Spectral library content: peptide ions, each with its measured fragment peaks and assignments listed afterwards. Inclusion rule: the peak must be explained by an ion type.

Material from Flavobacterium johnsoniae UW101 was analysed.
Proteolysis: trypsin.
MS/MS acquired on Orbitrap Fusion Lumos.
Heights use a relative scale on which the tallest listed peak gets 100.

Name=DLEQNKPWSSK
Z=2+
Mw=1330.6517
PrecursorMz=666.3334
* 201.123 -> I=100 a2
* 604.310 -> I=91 y5
* 229.118 -> I=46 b2
* 846.445 -> I=38 y7
* 321.177 -> I=36 y3
* 543.273 -> I=31 y9-H2O++
* 129.102 -> I=29 y1-H2O
* 147.113 -> I=28 y1
* 234.145 -> I=26 y2
* 957.482 -> I=24 y8-NH3
* 732.403 -> I=24 y6
* 974.508 -> I=21 y8
* 1103.550 -> I=19 y9
* 358.161 -> I=18 b3
* 552.277 -> I=14 y9++
* 657.825 -> I=14 precursor-NH3++
* 478.751 -> I=12 y8-H2O++
* 586.299 -> I=11 y5-H2O
* 479.244 -> I=10 y8-NH3++
* 956.496 -> I=10 y8-H2O
* 487.758 -> I=9 y8++
* 1086.528 -> I=9 y9-NH3
END
Confidence: very high

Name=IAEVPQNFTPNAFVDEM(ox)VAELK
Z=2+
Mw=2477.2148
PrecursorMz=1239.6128
* 314.170 -> I=100 b3
* 1414.719 -> I=87 y13-CH4SO
* 340.161 -> I=78 internal-PQN
* 1478.716 -> I=76 y13
* 185.128 -> I=75 b2
* 487.229 -> I=44 internal-PQNF
* 460.276 -> I=26 y4
* 1515.764 -> I=25 y14-CH4SO
* 157.133 -> I=23 a2
* 1196.583 -> I=22 y10
* 950.448 -> I=22 y8
* 588.277 -> I=21 internal-PQNFT
* 300.154 -> I=20 internal-AEV
* 1580.767 -> I=19 y14 isotope
* 1579.768 -> I=18 y14
* 886.451 -> I=17 y8-CH4SO
* 1132.585 -> I=17 y10-CH4SO
* 835.425 -> I=16 y7
* 644.299 -> I=15 internal-PNAFVD
* 559.342 -> I=15 y5
* 385.245 -> I=15 a4
* 413.237 -> I=14 b4
* 529.274 -> I=13 internal-PNAFV
* 771.424 -> I=13 y7-CH4SO
* 371.227 -> I=13 y3-H2O
* 260.197 -> I=12 y2
* 706.375 -> I=12 y6
* 283.139 -> I=12 internal-PNA
* 1662.824 -> I=12 y15-CH4SO
* 430.208 -> I=11 internal-PNAF
* 985.517 -> I=9 y9-CH4SO
* 491.176 -> I=8 internal-VDEM(ox)
END
Confidence: very high